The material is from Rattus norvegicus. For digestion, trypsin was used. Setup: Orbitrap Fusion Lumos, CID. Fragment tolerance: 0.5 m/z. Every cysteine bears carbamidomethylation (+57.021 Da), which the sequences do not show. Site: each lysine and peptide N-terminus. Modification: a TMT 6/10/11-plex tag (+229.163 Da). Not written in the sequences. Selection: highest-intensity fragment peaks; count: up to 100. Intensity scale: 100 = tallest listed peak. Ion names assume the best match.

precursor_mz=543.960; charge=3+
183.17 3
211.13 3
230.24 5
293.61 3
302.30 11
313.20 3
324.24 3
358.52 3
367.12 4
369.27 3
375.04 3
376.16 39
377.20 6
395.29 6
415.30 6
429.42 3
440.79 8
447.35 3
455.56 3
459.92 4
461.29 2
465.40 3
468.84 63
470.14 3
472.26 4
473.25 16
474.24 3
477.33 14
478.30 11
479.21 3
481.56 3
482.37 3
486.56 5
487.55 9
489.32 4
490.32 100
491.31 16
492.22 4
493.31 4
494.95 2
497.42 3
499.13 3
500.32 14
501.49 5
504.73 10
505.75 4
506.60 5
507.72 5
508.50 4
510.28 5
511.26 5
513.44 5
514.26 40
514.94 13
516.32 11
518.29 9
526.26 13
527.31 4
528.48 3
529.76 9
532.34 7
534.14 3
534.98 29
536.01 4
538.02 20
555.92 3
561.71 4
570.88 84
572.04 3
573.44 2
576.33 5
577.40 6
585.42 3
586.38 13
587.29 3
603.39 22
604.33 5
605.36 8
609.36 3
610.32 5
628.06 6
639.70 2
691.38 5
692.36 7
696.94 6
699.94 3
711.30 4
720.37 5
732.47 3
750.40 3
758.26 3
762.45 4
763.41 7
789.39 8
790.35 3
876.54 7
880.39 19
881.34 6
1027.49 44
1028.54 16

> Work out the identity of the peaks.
[(490.32, "y(2) +NK"), (603.39, "y(3) +L"), (302.30, "y(3)²⁺"), (750.40, "y(4) +F"), (605.36, "b(3) +DFI"), (720.37, "b(4) +D"), (880.39, "b(5) +C"), (440.79, "b(5)²⁺"), (1027.49, "b(6) +F"), (514.26, "b(6)²⁺"), (570.88, "b(7)²⁺ +L"), (473.25, "y(2)-NH3"), (585.42, "y(3)-H2O"), (586.38, "y(3)-NH3"), (376.16, "y(1) or y(4)²⁺"), (538.02, "prec-H2O³⁺"), (491.31, "y(2)+i"), (604.33, "y(3)+i"), (881.34, "b(5)+i"), (1028.54, "b(6)+i")]

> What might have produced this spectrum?
DFIDCFLNK
Certainty: confident, 99%

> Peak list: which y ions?
y2, y3 and y4.

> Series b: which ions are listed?
b3, b4, b5, b6 and b7.

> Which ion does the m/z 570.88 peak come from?
That peak, m/z 570.88, is b(7)²⁺: the first 7 residues (DFIDCFL), charge 2+.

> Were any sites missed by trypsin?
Zero missed sites.